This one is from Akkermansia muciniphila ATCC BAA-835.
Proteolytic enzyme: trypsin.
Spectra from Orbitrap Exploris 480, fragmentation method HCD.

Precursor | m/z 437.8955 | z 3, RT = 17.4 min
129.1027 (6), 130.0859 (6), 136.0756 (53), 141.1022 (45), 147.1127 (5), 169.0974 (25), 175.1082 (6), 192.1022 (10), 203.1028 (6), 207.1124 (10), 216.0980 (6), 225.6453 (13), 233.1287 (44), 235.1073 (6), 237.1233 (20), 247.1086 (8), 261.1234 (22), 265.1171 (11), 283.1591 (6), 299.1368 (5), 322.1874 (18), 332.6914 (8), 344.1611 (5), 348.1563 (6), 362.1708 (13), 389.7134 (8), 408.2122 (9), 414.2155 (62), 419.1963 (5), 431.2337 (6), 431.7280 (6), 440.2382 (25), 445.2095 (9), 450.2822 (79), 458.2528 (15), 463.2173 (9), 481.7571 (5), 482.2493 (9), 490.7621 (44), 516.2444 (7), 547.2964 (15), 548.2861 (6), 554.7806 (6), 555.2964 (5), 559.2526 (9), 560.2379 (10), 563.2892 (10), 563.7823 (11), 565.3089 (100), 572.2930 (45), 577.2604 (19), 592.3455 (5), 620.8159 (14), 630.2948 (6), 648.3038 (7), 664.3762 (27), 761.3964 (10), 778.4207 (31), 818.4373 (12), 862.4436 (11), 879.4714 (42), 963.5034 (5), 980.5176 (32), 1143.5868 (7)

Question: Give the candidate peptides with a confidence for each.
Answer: APYTTNVDFRK - 99%

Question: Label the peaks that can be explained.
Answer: y1-H2O at 129.1027; y1-NH3 at 130.0859; immonium Y at 136.0756; a2 at 141.1022; y1 at 147.1127; b2 at 169.0974; int TT-CO at 175.1082; int TT at 203.1028; int TN at 216.0980; y3++ at 225.6453; int PY-CO at 233.1287; int YT-CO at 237.1233; int YT-H2O at 247.1086; int PY at 261.1234; int YT at 265.1171; y4++ at 283.1591; y5++ at 332.6914; int PYT-H2O at 344.1611; int PYT at 362.1708; y6++ at 389.7134; y10+++ at 414.2155; y7-H2O++ at 431.2337; y7-NH3++ at 431.7280; y7++ at 440.2382; y3 at 450.2822; int PYTT at 463.2173; y8-H2O++ at 481.7571; y8-NH3++ at 482.2493; y8++ at 490.7621; b5-H2O at 516.2444; y4-H2O at 547.2964; y4-NH3 at 548.2861; y9-H2O++ at 563.2892; y9-NH3++ at 563.7823; y4 at 565.3089; y9++ at 572.2930; int PYTTN at 577.2604; y10++ at 620.8159; b6-H2O at 630.2948; b6 at 648.3038; y5 at 664.3762; y6-NH3 at 761.3964; y6 at 778.4207; y7-NH3 at 862.4436; y7 at 879.4714; y8 at 980.5176; y9 at 1143.5868